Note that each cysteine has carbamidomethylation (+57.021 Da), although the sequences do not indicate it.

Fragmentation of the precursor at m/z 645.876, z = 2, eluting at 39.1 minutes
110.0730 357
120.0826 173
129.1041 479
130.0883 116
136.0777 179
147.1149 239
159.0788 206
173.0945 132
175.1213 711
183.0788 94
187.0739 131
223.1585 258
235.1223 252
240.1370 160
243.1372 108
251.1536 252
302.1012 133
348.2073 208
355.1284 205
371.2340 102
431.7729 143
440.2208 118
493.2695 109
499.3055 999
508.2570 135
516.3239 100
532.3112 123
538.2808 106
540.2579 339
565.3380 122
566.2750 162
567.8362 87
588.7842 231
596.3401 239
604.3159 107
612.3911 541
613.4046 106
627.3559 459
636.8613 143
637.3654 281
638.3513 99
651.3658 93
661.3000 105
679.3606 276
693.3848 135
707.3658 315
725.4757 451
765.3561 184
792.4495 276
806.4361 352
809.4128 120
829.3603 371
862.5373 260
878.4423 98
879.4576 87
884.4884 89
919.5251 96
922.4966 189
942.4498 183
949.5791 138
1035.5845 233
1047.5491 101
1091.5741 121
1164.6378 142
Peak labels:
175.1213 y1 +R
499.3055 y4 +PIN
612.3911 y5 +L
725.4757 y6 +L
862.5373 y7 +H
431.7729 y7^2
949.5791 y8 +S
532.3112 y9^2 +N
596.3401 y11^2 +GA
566.2750 b6
679.3606 b7 +L
792.4495 b8 +L
129.1041 a2
538.2808 a6
651.3658 a7
637.3654 prec-NH3^2
223.1585 internal-HL-CO
251.1536 internal-HL
110.0730 imm(H)
ID: VGANSHLLPINR
Estimated probability: 0.99
Modifications: none
Theoretical neutral mass: 1289.7204 Da
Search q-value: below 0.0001
Precursor neutral mass: 1289.737 Da

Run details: Experimental condition: material: bacterial cells; medium: meat simulation medium; time: exponential growth phase. The digest was prepared with trypsin. Measured on Q Exactive HF-X (HCD).